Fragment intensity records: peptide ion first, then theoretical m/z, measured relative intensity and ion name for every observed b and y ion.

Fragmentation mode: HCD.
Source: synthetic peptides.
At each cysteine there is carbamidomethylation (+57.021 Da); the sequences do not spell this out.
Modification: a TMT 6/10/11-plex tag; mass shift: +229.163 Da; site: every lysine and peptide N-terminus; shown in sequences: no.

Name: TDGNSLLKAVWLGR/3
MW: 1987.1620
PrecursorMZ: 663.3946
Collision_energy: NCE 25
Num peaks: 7
175.119 25 y_1
446.245 50 b_2
644.387 75 b_8++
729.440 75 b_10++
771.970 100 y_12++
822.480 25 b_11++
907.532 50 b_13++

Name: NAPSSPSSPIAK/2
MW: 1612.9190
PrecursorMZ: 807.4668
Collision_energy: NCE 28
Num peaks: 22
344.213 32 b_1
376.276 29 y_1
415.250 100 b_2
416.260 9 y_6++
447.313 22 y_2
464.787 2 y_7++
508.303 1 y_8++
560.397 1 y_3
599.335 7 b_4
600.345 8 y_10++
635.864 9 y_11++
657.450 23 y_4
686.367 22 b_5
744.482 6 y_5
870.452 4 b_7
928.567 20 y_7
957.484 8 b_8
1015.599 3 y_8
1102.631 2 y_9
1167.621 4 b_10
1199.683 29 y_10
1238.658 5 b_11

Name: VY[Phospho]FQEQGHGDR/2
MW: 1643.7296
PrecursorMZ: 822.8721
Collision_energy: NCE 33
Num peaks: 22
175.119 100 y_1
290.146 8 y_2
329.239 48 b_1
347.167 24 y_3
484.226 13 y_4
541.248 30 y_5
572.268 23 b_2
649.792 7 b_8++
658.756 5 y_10++
669.306 35 y_6
678.303 9 b_9++
719.337 11 b_3
735.816 21 b_10++
798.349 18 y_7
847.395 20 b_4
926.407 8 y_8
976.438 29 b_5
1073.476 14 y_9
1104.496 18 b_6
1161.518 14 b_7
1316.506 20 y_10
1470.625 36 b_10

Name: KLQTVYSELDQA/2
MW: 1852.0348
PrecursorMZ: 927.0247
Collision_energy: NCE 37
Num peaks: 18
218.114 12 y_2
333.140 5 y_3
446.225 1 y_4
587.428 45 b_1
596.379 100 b_6++
639.895 72 b_7++
700.512 19 b_2
704.416 73 b_8++
760.958 11 b_9++
818.472 41 b_10++
828.571 27 b_3
882.501 1 b_11++
929.618 30 b_4
1028.687 24 b_5
1191.750 14 b_6
1278.782 7 b_7
1407.825 8 b_8
1635.936 3 b_10

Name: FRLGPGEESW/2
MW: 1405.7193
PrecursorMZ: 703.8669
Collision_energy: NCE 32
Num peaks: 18
205.097 33 y_1
292.129 42 y_2
377.239 7 b_1
400.753 2 b_5++
421.172 4 y_3
429.263 5 b_6++
493.785 48 b_7++
533.340 14 b_2
558.306 100 b_8++
601.822 73 b_9++
646.424 7 b_3
761.310 10 y_7
857.519 6 b_6
874.394 4 y_8
986.562 23 b_7
1030.495 14 y_9
1115.605 32 b_8
1202.637 17 b_9

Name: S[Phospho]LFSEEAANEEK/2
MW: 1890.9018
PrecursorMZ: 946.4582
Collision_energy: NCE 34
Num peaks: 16
376.276 100 y_1
397.169 45 b_1
505.318 47 y_2
510.253 3 b_2
634.361 27 y_3
657.321 12 b_3
748.404 41 y_4
819.441 37 y_5
873.396 3 b_5
890.478 45 y_6
1019.521 24 y_7
1073.475 3 b_7
1148.563 14 y_8
1235.595 28 y_9
1382.664 20 y_10
1495.748 10 y_11

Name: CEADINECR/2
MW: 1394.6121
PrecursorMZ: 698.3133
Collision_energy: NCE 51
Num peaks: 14
175.119 46 y_1
335.150 44 y_2
390.201 32 b_1
464.192 4 y_3
519.243 41 b_2
578.235 5 y_4
590.281 18 b_3
691.319 18 y_5
705.307 100 b_4
806.346 3 y_6
818.392 4 b_5
877.383 3 y_7
932.435 3 b_6
1006.426 1 y_8

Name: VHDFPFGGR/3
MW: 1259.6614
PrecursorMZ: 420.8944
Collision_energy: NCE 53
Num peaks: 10
175.119 20 y_1
232.140 3 y_2
233.652 20 b_2++
289.162 15 y_3
291.166 4 b_3++
329.239 100 b_1
436.230 19 y_4
466.298 10 b_2
533.283 5 y_5
581.324 7 b_3

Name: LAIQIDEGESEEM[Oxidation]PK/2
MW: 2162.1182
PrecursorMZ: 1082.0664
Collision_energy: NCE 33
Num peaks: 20
343.254 56 b_1
376.276 13 y_1
414.291 80 b_2
473.328 100 y_2
527.375 60 b_3
620.364 9 y_3
655.434 58 b_4
749.406 5 y_4
768.518 24 b_5
878.449 3 y_5
883.545 33 b_6
965.481 7 y_6
1012.588 15 b_7
1069.609 4 b_8
1151.545 2 y_8
1198.652 10 b_9
1280.588 3 y_9
1395.615 4 y_10
1414.726 4 b_11
1543.769 6 b_12

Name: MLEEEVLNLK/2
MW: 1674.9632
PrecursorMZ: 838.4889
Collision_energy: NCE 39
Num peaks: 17
361.211 93 b_1
376.276 74 y_1
474.295 44 b_2
489.360 41 y_2
603.337 27 b_3
603.403 39 y_3
716.487 44 y_4
732.380 47 b_4
815.555 25 y_5
861.423 100 b_5
944.598 14 y_6
960.491 66 b_6
1073.575 48 b_7
1187.618 24 b_8
1202.683 15 y_8
1300.702 10 b_9
1315.767 13 y_9